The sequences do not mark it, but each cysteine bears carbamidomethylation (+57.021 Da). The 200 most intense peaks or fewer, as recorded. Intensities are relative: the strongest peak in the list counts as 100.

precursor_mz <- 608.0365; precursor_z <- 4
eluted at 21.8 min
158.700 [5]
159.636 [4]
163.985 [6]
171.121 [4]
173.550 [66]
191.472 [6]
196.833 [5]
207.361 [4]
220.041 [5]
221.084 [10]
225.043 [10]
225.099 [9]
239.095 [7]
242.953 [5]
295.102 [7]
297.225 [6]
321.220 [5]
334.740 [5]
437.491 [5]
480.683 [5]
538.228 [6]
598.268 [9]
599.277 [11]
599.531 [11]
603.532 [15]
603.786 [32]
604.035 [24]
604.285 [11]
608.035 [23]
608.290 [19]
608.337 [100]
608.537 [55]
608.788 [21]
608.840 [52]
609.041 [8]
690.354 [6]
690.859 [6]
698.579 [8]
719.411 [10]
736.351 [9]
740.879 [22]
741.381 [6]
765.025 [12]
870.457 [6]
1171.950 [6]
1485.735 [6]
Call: HSSYSCQVTHEGHTVEKSLSR, low, 60%
Precursor neutral mass: 2428.117 Da
Assignments: [(603.786, "precursor-NH3++++"), (604.035, "precursor-NH3++++ iso1"), (608.035, "precursor++++"), (740.879, "y13++"), (608.290, "precursor++++ iso1"), (603.532, "precursor-H2O++++"), (604.285, "precursor-NH3++++ iso2"), (719.411, "y6+"), (225.099, "b2+"), (741.381, "y13++ iso1"), (690.859, "y12++ iso1"), (690.354, "y12++")]

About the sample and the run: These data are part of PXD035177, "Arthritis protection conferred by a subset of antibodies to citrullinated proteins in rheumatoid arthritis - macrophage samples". The sample was sourced from Mus musculus. Recorded for this sample: material: macrophage protein extract; treatment: LPS stimulation overnight; dose: 500 ng/ml LPS; extract: immunoprecipitation with biotinylated monoclonal antibody. Peptides were produced with trypsin as the protease. Mass spectrometer Orbitrap Fusion Lumos, fragmentation HCD.